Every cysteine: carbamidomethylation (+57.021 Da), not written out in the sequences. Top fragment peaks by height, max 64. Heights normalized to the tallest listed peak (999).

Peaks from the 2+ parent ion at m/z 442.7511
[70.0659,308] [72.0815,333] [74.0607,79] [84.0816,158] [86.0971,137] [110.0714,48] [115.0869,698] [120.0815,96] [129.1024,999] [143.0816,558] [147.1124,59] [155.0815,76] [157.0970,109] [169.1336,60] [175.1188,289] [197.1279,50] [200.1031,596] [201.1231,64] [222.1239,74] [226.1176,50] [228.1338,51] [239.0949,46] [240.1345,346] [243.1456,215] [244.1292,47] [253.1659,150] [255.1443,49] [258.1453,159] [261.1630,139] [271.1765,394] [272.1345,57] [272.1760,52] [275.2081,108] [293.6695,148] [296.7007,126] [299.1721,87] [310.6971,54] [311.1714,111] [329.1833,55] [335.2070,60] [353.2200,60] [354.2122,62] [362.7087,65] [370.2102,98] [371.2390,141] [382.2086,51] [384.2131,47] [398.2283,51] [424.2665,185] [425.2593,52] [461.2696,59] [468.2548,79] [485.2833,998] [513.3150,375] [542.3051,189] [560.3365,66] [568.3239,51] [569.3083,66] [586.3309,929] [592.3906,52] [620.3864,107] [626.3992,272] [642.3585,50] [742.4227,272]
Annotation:
y1 +R: 175.1188
y4 +PVN: 485.2833
y4^2+: 243.1456
y5 +T: 586.3309
y5^2+: 293.6695
y7 +GV: 742.4227
b2 +AA: 143.0816
b3 +G: 200.1031
b4 +V: 299.1721
y2-NH3: 272.1345
y4-NH3: 468.2548
y5-H2O: 568.3239
y5-NH3: 569.3083
y7-H2O^2+: 362.7087
y8-H2O^2+: 398.2283
b5-H2O: 382.2086
a2: 115.0869
a4: 271.1765
int. GV-CO: 129.1024
int. GV: 157.0970
int. PV-CO: 169.1336
int. PV: 197.1279
int. VT: 201.1231
int. AGV: 228.1338
int. GVT-H2O: 240.1345
int. GVT: 258.1453
int. PVN: 311.1714
int. AGVT: 329.1833
imm P: 70.0659
imm V: 72.0815
imm T: 74.0607
Candidate sequences: {"AAGVTPVNR": "99%"}
Modifications: none | Molecular formula: C37H65N13O12 | Error: +0.1 ppm | Share of listed intensity explained: 71% | Backbone bonds with an ion: 5 of 8 | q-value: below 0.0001 | Taxon: Frankia alni | Neutral mass: 883.488 Da | Order not fixed by the main ion series: P6-N8

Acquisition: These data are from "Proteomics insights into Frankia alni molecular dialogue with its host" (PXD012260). The sample was obtained from Frankia alni ACN14a. The sample: strain: ACN14a. The digesting enzyme was trypsin. The data come from Q Exactive.